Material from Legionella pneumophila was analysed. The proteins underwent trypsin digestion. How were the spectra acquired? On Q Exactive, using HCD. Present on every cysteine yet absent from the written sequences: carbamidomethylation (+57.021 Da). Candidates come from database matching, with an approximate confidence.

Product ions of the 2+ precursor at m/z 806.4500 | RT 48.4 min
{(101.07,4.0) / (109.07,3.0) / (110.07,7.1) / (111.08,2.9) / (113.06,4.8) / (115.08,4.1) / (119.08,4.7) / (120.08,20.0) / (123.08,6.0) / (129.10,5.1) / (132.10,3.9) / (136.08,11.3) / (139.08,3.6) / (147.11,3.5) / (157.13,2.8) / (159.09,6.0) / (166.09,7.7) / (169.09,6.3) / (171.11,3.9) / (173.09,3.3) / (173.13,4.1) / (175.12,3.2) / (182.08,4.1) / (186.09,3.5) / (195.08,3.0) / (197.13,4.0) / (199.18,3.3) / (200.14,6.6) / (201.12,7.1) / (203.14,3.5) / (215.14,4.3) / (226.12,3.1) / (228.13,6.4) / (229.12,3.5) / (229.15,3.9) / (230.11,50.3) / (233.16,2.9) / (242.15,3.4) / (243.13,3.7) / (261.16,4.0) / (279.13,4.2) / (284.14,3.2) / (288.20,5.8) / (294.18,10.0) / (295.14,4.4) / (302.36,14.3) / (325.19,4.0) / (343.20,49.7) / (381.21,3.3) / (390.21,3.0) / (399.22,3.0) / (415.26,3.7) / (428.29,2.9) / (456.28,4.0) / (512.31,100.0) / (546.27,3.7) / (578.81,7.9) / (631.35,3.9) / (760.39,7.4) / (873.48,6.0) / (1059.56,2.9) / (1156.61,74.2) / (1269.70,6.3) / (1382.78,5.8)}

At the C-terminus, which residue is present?
Arginine, R.

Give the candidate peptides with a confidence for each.
1. TQLLPWIEQISQR (secure)

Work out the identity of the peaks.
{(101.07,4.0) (immonium Q) / (109.07,3.0) (none) / (110.07,7.1) (none) / (111.08,2.9) (none) / (113.06,4.8) (none) / (115.08,4.1) (none) / (119.08,4.7) (none) / (120.08,20.0) (none) / (123.08,6.0) (none) / (129.10,5.1) (none) / (132.10,3.9) (none) / (136.08,11.3) (none) / (139.08,3.6) (none) / (147.11,3.5) (none) / (157.13,2.8) (none) / (159.09,6.0) (immonium W) / (166.09,7.7) (none) / (169.09,6.3) (none) / (171.11,3.9) (none) / (173.09,3.3) (none) / (173.13,4.1) (internal IS-CO) / (175.12,3.2) (y1) / (182.08,4.1) (none) / (186.09,3.5) (none) / (195.08,3.0) (none) / (197.13,4.0) (none) / (199.18,3.3) (none) / (200.14,6.6) (none) / (201.12,7.1) (internal IS) / (203.14,3.5) (none) / (215.14,4.3) (internal IE-CO) / (226.12,3.1) (none) / (228.13,6.4) (none) / (229.12,3.5) (none) / (229.15,3.9) (none) / (230.11,50.3) (b2) / (233.16,2.9) (none) / (242.15,3.4) (internal QL) / (243.13,3.7) (internal IE) / (261.16,4.0) (none) / (279.13,4.2) (none) / (284.14,3.2) (internal PW) / (288.20,5.8) (none) / (294.18,10.0) (none) / (295.14,4.4) (none) / (302.36,14.3) (none) / (325.19,4.0) (b3-H2O) / (343.20,49.7) (b3) / (381.21,3.3) (none) / (390.21,3.0) (y3) / (399.22,3.0) (none) / (415.26,3.7) (none) / (428.29,2.9) (a4) / (456.28,4.0) (b4) / (512.31,100.0) (none) / (546.27,3.7) (none) / (578.81,7.9) (y9++) / (631.35,3.9) (y5) / (760.39,7.4) (y6) / (873.48,6.0) (y7) / (1059.56,2.9) (y8) / (1156.61,74.2) (y9) / (1269.70,6.3) (y10) / (1382.78,5.8) (y11)}

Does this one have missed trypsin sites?
None present.

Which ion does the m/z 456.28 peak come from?
Assignment for m/z 456.28: b4, i.e. the first 4 residues (TQLL), charge 1+.